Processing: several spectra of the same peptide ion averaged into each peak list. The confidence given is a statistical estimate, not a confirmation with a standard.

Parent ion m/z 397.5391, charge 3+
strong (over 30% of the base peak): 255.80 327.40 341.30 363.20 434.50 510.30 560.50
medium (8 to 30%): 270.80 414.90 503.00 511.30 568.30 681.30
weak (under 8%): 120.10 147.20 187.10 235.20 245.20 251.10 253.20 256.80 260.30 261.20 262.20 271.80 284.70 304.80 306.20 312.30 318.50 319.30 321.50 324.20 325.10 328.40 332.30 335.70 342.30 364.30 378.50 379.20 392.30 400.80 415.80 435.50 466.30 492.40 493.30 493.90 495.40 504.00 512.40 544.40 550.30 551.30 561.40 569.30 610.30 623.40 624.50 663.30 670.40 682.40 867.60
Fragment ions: [(120.10, "immonium F"), (255.80, "y4 2+"), (260.30, "y2"), (284.70, "b5 2+"), (306.20, "b3-H2O"), (312.30, "y5 2+"), (324.20, "b3"), (332.30, "b6-H2O 2+"), (341.30, "b6 2+"), (363.20, "y3"), (364.30, "y3 iso1"), (414.90, "b7 2+"), (434.50, "y7 2+"), (503.00, "y8 2+"), (510.30, "y4"), (511.30, "y4 iso1"), (550.30, "b5-H2O"), (560.50, "y9 2+"), (568.30, "b5"), (569.30, "b5 iso1"), (623.40, "y5"), (624.50, "y5 iso1"), (681.30, "b6"), (682.40, "b6 iso1")]
Leading candidate: ADHPFLFCIK
Posterior probability: 0.99
Modifications: none
From protein: Ovalbumin (SERPINB14, P01012)
Species: Gallus gallus
Order not shown by the fragments: P4-F5, I9-K10

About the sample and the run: Source species: Gallus gallus. Acquired with CID fragmentation. Low-resolution MS/MS; allow 0.5 m/z on fragment masses.